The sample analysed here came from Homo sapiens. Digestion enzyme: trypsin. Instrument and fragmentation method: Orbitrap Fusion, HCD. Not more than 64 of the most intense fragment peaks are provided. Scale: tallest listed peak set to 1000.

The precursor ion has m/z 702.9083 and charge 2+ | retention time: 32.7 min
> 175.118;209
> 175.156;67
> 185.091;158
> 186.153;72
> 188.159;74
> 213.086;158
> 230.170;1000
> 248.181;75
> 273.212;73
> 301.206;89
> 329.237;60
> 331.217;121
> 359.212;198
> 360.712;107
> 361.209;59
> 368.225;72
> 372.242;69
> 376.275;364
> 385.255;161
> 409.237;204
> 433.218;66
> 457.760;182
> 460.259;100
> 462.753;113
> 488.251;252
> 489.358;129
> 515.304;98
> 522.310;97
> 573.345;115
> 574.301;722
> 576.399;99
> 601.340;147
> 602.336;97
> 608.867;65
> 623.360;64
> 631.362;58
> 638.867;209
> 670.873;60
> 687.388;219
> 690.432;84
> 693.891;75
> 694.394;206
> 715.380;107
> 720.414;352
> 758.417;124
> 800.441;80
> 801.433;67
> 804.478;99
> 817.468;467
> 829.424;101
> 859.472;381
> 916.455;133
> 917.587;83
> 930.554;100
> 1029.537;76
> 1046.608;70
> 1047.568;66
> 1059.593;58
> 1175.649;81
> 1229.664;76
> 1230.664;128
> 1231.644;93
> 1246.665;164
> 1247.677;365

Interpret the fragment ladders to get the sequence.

In neutral form, the 2+ precursor at m/z 702.9083 has a mass of 1403.802 Da.

Series: y; read from: C-terminus; start: water plus a proton (19.018):
y1 376.275: +357.257 = K(+229.16)
y2 489.358: +113.083 = L/I
y3 576.399: +87.041 = S
y4 690.432: +114.033 = N
y5 804.478: +114.046 = N
y7 1046.608: +242.130 = maybe E + L/I; order not shown
Step from the last y ion to MH+: 358.20 = E with the terminal +229.16

Start at 1.007 (a proton) and follow the b series from the N-terminus:
b1 359.212: +358.205 = E with the terminal +229.16
b2 488.251: +129.039 = E
b3 601.340: +113.089 = L/I
b4 715.380: +114.040 = N
b5 829.424: +114.044 = N
b6 916.455: +87.031 = S
b7 1029.537: +113.082 = L/I
From the final b ion to the whole peptide (MH+ minus water): 357.26 = K(+229.16)

We match the spectrum to (tmt)-EELNNSLK(tmt), calculated mass 1403.803 Da. Telling L from I takes more than these masses.

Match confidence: 0.99
Annotated peaks: 230.170 (whole tag), 376.275 (y1), 488.251 (b2), 687.388 (a4), 694.394 (precursor-NH3²⁺), 359.212 (b1), 601.340 (b3), 916.455 (b6), 489.358 (y2), 331.217 (a1), 573.345 (a3), 715.380 (b4), 829.424 (b5), 460.259 (a2), 804.478 (y5), 576.399 (y3), 690.432 (y4), 1029.537 (b7), 1046.608 (y7), 801.433 (a5)